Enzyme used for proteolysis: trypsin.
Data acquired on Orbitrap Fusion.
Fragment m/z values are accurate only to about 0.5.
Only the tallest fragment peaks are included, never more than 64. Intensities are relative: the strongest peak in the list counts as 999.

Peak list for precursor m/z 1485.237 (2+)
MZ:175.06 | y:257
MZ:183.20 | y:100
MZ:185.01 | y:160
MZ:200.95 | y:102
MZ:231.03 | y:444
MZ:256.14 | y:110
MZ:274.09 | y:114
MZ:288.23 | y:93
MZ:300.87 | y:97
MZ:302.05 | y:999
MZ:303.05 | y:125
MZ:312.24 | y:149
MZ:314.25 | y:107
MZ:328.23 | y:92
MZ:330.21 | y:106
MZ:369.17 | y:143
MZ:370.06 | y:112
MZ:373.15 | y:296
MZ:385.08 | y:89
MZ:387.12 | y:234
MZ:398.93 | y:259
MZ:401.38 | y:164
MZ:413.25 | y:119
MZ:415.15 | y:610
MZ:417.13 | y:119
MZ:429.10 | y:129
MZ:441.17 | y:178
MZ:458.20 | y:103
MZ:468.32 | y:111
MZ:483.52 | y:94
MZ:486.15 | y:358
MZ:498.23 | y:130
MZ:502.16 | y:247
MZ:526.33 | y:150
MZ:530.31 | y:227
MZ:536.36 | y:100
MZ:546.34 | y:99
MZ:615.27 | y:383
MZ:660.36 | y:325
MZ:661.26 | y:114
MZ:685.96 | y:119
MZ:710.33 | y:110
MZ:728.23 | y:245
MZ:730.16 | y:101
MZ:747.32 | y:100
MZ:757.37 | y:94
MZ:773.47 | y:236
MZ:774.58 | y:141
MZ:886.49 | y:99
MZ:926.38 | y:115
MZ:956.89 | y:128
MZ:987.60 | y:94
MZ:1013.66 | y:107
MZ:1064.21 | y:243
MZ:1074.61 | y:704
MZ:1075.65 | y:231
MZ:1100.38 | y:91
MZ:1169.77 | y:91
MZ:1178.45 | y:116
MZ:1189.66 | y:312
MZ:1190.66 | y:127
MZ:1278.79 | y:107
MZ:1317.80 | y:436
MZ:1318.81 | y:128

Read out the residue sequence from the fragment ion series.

At charge 2+, a precursor m/z of 1485.237 gives a neutral mass of 2968.459 Da.

Here is the y series, read from the C-terminus and starting from water plus a proton (19.018):
y1 175.06: +156.04 = R
y2 288.23: +113.17 = L/I
y3 401.38: +113.15 = L/I
y5 660.36: +258.98 = perhaps C(+57.02) + V, or K/Q + M (order unknown)
y6 773.47: +113.11 = L/I
y7 886.49: +113.02 = L/I
y8 987.60: +101.11 = T
y9 1074.61: +87.01 = S
y10 1189.66: +115.05 = D
y11 1317.80: +128.14 = K/Q
Going from the last y ion to the whole peptide (MH+): 1651.67 = residues left unassigned

The b series goes from the N-terminus, and its starting value is a proton (1.007):
b2 231.03: +230.02 = perhaps D + D, or E + T, or M + V (order unknown)
b3 302.05: +71.02 = A
b4 415.15: +113.10 = L/I
b5 486.15: +71.00 = A
b6 615.27: +129.12 = E
b7 728.23: +112.96 = L/I

Joining the ladders at b 728.23 and y 1317.80: 924.44 = residues left unassigned

Partial sequence: <gap 230.02>ALAEL<gap 924.44>(K/Q)DSTLL<gap 258.98>LLR. L stands for leucine or isoleucine, which have the same mass.

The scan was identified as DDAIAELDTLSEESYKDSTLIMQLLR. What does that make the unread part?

230.02 Da is DD, whose residues add up to 230.054.
924.44 Da is DTLSEESY, whose residues add up to 924.371.
258.98 Da is MQ, whose residues add up to 259.099.
The whole peptide comes to 2968.459 Da, against 2968.459 measured.

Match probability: 99%
Labelled peaks:
b3: 302.05
y9: 1074.61
b4: 415.15
b2: 231.03
y11: 1317.80
b6: 615.27
b5: 486.15
y5: 660.36
y10: 1189.66
y1: 175.06
b7: 728.23
y18(2+): 1064.21
y6: 773.47
a4: 387.12
y9 iso1: 1075.65
y3: 401.38
y6 iso1: 774.58
y11 iso1: 1318.81
y10 iso1: 1190.66
b9-H2O: 926.38
y5 iso1: 661.26
a3: 274.09
b7-H2O: 710.33
y17(2+): 1013.66
a5: 458.20
y7: 886.49
y8: 987.60
y2: 288.23